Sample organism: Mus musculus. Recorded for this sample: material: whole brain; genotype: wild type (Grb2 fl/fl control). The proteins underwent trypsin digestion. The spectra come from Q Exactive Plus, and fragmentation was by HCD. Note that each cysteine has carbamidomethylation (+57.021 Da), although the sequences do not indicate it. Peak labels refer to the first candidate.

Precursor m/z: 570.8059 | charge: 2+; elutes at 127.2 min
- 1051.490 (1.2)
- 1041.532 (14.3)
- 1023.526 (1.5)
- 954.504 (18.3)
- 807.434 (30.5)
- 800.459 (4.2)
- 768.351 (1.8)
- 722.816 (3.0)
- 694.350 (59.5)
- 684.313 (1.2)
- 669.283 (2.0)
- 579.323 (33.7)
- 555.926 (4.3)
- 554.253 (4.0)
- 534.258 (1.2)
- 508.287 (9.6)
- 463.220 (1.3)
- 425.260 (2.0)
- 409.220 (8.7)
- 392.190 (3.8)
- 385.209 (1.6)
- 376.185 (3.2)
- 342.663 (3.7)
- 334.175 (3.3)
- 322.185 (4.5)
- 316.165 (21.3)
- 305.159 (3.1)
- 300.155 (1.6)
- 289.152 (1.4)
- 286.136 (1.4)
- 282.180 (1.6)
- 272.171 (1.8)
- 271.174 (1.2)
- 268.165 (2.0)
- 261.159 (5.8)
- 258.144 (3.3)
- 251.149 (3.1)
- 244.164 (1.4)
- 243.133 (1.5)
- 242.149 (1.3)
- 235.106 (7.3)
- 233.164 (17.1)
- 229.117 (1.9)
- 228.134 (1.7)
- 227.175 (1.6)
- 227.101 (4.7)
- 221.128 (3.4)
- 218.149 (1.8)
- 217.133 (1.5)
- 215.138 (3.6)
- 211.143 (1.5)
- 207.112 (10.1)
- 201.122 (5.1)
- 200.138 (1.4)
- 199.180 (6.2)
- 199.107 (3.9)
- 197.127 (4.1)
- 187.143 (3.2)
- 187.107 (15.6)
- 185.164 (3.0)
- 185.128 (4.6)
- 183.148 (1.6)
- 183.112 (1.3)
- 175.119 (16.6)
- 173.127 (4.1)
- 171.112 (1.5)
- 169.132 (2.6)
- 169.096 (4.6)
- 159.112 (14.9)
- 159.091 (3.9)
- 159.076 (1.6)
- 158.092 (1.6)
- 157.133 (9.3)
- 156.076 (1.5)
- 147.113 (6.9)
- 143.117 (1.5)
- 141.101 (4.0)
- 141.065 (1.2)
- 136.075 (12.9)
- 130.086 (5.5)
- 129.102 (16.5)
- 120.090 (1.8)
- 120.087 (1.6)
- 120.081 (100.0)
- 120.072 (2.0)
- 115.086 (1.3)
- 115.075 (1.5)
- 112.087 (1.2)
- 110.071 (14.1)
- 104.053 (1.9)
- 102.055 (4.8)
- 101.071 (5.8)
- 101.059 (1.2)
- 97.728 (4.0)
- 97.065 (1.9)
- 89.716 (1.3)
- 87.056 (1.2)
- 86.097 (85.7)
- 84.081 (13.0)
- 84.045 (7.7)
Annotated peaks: 175.119 [y1]; 322.185 [y2]; 409.220 [y3]; 508.287 [y4]; 579.323 [y5]; 694.350 [y6]; 807.434 [y7]; 954.504 [y8]; 1041.532 [y9]; 187.107 [b2]; 334.175 [b3]; 158.092 [y1-NH3]; 305.159 [y2-NH3]; 392.190 [y3-NH3]; 1023.526 [y9-H2O]; 169.096 [b2-H2O]; 316.165 [b3-H2O]; 159.112 [a2]; 143.117 [int AV-CO]; 171.112 [int AV]; 201.122 [int LD-CO]; 207.112 [int SF-CO]; 229.117 [int LD]; 233.164 [int FL-CO]; 235.106 [int SF]; 258.144 [int AVS]; 261.159 [int FL]; 286.136 [int DAV]; 300.155 [int LDA]; 376.185 [int FLD]; 463.220 [int SFLD]; 86.097 [imm. L/I]; 112.087 [imm. R-NH3]; 120.081 [imm. F]
Plausible peptides:
* VSFLDAVSFR [very strong]
Modified residues: none | Elemental formula: C53H81N13O15 | Theoretical neutral mass: 1139.5975 Da | Error: -0.2 ppm | Cleavages seen: 9 of 9 | Source protein: Tripartite motif-containing protein 46 (Trim46, Q7TNM2) | Position in protein: 702-711 | Stretches of unproven order: none